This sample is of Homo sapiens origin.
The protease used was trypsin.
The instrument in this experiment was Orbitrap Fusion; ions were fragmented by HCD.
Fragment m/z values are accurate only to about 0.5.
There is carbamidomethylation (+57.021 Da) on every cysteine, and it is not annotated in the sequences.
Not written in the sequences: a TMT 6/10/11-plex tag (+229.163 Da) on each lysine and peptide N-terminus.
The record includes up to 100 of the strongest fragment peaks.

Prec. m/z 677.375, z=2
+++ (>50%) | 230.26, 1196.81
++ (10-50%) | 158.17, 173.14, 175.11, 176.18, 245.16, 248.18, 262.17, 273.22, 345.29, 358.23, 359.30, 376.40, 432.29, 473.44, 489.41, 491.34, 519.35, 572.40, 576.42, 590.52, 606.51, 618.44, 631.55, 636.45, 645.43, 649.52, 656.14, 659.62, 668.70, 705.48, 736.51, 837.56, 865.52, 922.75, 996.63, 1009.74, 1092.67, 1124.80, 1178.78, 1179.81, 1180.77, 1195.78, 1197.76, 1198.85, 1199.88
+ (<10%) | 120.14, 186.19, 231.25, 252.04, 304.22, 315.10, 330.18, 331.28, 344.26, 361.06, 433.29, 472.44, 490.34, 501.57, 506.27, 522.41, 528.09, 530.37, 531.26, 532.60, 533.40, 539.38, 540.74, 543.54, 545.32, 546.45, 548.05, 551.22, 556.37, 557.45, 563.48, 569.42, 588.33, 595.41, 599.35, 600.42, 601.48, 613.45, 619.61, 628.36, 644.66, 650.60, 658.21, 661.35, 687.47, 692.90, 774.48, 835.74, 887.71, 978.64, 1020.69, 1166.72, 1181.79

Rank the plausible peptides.
- DSSVSCIK (prob. 0.99)

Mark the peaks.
{"b1": 345.29, "y1-NH3": 359.30, "y1": 376.40, "b2": 432.29, "y2-NH3": 472.44, "y2": 489.41, "y2 M+1": 490.34, "a3": 491.34, "b3": 519.35, "b4-H2O": 600.42, "b4": 618.44, "b4 M+1": 619.61, "y3-H2O": 631.55, "y3": 649.52, "y3 M+1": 650.60, "precursor-H2O(2+)": 668.70, "b5-H2O": 687.47, "b5": 705.48, "y4": 736.51, "b6": 865.52, "y6": 922.75, "b7": 978.64, "y7": 1009.74}

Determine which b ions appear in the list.
b1, b2, b3, b4, b5, b6 and b7.

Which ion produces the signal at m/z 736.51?
That's y4 at m/z 736.51, in other words the last 4 residues (SCIK), charge 1+.

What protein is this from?
Rho GTPase-activating protein 11A (ARHGAP11A, Q6P4F7), residues 890 to 897.

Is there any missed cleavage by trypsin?
Missed sites: 0.